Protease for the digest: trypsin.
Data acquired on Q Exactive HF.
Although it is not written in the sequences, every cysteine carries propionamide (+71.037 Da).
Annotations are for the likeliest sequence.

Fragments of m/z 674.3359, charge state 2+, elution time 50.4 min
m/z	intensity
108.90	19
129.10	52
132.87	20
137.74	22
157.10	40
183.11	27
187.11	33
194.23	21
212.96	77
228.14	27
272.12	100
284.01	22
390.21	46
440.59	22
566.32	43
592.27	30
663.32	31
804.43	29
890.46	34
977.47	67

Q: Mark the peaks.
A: 129.10 = a_2, 157.10 = b_2, 187.11 = VS internal, 228.14 = QV internal, 272.12 = b_3, 390.21 = y_3, 592.27 = y_4, 663.32 = y_5, 890.46 = y_7, 977.47 = y_8

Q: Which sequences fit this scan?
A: GVDVSQVAW(+15.99)QSR
Assignment confidence: good, 90%
Other candidates: none found